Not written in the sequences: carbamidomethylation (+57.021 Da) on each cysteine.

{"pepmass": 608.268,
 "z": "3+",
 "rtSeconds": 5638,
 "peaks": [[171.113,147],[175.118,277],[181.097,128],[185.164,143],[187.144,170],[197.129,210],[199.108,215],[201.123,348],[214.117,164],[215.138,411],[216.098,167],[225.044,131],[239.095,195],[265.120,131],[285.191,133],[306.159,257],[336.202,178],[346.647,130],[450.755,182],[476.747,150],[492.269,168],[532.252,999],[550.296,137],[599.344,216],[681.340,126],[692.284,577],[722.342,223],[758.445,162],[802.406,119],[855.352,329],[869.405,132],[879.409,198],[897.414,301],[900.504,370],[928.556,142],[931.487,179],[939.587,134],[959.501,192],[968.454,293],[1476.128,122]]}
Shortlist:
  VVHVDMSEAYCPEMR, very high
Intensity explained: 42%
Cleavages seen: 9 of 14
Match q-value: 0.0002
From protein: Probable 6-oxopurine nucleoside phosphorylase (aq_568, O66839)
Position in protein: 138-152
Species: Aquifex aeolicus
Peak annotations: y1 175.118, y2 306.159, y4 532.252, y5 692.284, y5²⁺ 346.647, y6 855.352, b3 336.202, b5 550.296, b6 681.340, b8 897.414, b9 968.454, b8-H2O 879.409

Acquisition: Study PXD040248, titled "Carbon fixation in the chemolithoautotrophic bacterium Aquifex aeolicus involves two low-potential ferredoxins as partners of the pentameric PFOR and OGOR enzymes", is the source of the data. Derived from Aquifex aeolicus. Recorded for this sample: strain: VF5; material: cells; medium: SME mineral medium with thiosulfate under H2/CO2; time: late exponential phase; extract: total protein extract (5% SDS), S-Trap digestion. Cleavage enzyme: trypsin. Measured on Q Exactive (HCD).